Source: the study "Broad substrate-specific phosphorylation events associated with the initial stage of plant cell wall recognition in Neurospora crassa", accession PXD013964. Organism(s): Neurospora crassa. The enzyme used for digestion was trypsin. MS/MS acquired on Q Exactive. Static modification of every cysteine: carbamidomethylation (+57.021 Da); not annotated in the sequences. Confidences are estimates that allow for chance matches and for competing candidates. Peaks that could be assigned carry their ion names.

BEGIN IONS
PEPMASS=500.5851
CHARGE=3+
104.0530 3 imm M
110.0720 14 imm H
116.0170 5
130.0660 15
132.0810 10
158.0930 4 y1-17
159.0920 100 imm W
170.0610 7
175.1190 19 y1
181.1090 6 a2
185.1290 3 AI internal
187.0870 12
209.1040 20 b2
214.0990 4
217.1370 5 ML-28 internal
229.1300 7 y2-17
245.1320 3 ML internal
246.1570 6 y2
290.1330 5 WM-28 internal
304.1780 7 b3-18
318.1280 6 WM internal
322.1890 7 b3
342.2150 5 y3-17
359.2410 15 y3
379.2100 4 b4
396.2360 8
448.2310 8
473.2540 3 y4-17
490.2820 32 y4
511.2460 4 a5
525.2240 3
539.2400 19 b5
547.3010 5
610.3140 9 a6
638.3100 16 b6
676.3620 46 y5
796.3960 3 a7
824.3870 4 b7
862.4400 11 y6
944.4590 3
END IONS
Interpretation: HAIGCVWWMLAR
Conf.: secure
Lower-ranked matches: none in contention
Modifications: only the fixed ones | Molecular formula: C69H102N20O14S2 | Calculated mass: 1498.7326 Da | Precursor error: +0.6 ppm | Matched intensity: 83% | Cleavages seen: 10 of 11 | Organism: Neurospora crassa | Precursor neutral mass: 1498.733 Da